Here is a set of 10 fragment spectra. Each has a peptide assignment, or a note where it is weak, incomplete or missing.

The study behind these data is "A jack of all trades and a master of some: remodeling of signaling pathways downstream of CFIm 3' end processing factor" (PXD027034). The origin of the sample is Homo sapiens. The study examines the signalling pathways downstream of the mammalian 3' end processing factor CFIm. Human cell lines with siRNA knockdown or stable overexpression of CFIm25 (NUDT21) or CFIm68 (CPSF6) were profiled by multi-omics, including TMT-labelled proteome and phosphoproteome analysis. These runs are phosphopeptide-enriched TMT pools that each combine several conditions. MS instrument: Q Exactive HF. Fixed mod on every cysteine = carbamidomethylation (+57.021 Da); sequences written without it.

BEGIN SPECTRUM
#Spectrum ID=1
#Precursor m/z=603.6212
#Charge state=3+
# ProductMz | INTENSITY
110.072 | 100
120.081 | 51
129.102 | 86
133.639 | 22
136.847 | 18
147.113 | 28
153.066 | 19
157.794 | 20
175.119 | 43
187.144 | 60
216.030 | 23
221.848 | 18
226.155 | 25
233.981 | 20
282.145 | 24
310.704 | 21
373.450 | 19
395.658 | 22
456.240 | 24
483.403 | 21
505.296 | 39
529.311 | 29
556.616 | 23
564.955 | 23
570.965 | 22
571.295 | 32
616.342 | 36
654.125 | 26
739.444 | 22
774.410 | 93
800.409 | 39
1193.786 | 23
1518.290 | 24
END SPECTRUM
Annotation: -
Proposed sequence: not identified

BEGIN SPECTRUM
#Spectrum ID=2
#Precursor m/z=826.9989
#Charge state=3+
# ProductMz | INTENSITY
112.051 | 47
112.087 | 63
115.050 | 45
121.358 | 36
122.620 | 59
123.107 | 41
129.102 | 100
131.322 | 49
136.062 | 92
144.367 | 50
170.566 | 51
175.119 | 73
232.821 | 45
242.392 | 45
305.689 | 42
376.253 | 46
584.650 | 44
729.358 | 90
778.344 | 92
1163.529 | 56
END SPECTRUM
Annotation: -
Proposed sequence: no reliable match

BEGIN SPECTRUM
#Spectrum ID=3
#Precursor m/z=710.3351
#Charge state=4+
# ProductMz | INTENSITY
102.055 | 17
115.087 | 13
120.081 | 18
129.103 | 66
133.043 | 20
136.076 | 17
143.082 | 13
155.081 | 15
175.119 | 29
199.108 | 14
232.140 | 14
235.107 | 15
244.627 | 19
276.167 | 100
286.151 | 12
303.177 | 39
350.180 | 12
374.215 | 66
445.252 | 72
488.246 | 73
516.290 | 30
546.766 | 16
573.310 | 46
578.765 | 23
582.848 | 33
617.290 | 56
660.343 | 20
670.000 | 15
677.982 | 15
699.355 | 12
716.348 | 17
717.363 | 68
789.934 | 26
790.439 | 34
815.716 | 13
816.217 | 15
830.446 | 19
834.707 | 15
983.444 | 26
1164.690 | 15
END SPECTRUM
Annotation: -
Proposed sequence: not identified

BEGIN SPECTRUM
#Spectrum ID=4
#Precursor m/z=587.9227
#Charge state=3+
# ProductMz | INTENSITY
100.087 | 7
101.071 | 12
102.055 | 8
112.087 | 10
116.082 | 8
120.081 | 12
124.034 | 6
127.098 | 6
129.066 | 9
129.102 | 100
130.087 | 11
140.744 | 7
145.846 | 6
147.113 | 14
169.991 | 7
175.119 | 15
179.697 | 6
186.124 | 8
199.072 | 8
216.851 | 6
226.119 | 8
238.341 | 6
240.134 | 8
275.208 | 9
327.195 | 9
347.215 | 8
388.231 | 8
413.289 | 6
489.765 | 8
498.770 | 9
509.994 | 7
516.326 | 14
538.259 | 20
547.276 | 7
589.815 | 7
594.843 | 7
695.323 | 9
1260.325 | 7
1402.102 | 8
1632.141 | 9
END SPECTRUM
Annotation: -
Proposed sequence: no reliable match

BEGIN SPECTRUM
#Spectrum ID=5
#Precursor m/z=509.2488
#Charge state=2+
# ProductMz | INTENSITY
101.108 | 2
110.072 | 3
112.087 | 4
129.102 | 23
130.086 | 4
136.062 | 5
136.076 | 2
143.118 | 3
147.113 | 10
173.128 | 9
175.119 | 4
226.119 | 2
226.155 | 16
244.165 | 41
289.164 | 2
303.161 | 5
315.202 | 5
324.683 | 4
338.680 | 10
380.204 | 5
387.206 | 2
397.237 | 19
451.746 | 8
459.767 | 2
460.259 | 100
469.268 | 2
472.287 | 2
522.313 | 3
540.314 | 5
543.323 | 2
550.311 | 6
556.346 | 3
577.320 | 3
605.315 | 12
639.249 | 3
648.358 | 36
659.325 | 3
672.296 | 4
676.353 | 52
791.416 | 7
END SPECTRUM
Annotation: -
Proposed sequence: no peptide assigned

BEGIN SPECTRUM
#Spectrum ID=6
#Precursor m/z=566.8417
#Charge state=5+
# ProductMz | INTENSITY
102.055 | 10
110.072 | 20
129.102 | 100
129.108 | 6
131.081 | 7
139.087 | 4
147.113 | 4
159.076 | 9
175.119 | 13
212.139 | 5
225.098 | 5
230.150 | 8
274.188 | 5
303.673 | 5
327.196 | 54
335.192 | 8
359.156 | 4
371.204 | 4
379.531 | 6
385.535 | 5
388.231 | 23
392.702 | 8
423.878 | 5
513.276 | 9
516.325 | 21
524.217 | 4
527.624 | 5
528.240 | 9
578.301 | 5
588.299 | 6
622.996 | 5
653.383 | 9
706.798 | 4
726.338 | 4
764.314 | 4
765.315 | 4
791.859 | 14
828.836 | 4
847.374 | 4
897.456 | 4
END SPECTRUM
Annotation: -
Proposed sequence: no reliable match

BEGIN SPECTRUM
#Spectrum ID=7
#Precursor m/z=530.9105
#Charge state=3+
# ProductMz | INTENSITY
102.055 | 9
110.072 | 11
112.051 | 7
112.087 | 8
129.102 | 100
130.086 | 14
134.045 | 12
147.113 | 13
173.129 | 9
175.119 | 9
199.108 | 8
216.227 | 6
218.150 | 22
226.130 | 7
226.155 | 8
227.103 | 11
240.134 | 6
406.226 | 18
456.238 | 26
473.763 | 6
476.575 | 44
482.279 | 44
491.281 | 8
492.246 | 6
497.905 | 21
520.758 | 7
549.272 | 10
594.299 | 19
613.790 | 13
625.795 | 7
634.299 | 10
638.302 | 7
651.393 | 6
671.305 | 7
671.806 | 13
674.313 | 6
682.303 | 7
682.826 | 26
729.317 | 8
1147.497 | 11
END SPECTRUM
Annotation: -
Proposed sequence: unassigned

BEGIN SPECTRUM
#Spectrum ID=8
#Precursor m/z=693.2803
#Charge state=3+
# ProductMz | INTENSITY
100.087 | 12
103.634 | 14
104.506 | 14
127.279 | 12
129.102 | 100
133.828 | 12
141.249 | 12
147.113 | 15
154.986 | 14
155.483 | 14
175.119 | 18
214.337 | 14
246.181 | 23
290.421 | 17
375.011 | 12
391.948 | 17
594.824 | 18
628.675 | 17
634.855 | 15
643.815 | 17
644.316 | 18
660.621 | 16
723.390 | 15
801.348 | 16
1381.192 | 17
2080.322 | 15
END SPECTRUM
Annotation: -
Proposed sequence: no peptide assigned

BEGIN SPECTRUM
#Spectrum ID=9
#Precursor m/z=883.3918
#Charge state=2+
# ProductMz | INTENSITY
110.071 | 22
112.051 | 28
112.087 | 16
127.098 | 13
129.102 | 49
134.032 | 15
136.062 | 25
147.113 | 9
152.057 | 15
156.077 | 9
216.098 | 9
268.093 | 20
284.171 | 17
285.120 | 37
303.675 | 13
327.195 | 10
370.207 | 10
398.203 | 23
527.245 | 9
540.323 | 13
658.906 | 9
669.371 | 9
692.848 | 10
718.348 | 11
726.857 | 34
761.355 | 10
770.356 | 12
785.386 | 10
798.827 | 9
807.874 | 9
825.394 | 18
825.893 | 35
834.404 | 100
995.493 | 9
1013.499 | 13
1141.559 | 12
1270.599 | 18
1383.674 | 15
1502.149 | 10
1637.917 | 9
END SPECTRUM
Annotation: 110.07 is immonium H; 129.10 is y1-H2O; 147.11 is y1; 216.10 is b2; 284.17 is y2; 285.12 is b3-H3PO4; 398.20 is b4-H3PO4; 527.25 is b5-H3PO4; 540.32 is y4; 669.37 is y5; 726.86 is y12-H3PO4(2+); 761.36 is b13-H3PO4(2+); 834.40 is parent-H3PO4(2+); 995.49 is y8-H2O; 1013.50 is y8; 1141.56 is y9; 1270.60 is y10; 1383.67 is y11
Proposed sequence: SQS[+79.9663]IEQESQEKQHK (prob. 0.98)
Modifications: phosphorylation on S3

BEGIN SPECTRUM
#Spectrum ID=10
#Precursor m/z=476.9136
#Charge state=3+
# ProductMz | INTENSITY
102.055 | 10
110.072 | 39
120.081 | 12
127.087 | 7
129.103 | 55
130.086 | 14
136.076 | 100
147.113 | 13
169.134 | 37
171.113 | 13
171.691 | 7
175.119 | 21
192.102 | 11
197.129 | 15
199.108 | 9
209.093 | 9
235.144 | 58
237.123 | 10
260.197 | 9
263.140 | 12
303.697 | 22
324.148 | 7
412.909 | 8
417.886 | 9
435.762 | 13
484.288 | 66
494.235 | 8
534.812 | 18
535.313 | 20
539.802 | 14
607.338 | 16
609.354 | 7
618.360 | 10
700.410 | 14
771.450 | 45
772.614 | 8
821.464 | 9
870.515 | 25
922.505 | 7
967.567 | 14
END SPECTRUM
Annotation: 129.10 is y1-H2O; 130.09 is y1-NH3; 136.08 is immonium Y; 147.11 is y1; 169.13 is int. PV-CO; 171.11 is int. VA; 197.13 is int. PV; 199.11 is int. TP; 235.14 is a2; 260.20 is y2; 263.14 is b2; 435.76 is y8-H3PO4(2+); 484.29 is y9-H3PO4(2+); 534.81 is y10-H3PO4(2+); 535.31 is y10-H3PO4(2+) isotope; 700.41 is y6-H3PO4; 771.45 is y7-H3PO4; 870.52 is y8-H3PO4; 967.57 is y9-H3PO4
Proposed sequence: VYTPVASRQS[+79.9663]LK (prob. 0.55); or VYTPVAS[+79.9663]RQSLK (prob. 0.45)
The site of the modification is ambiguous.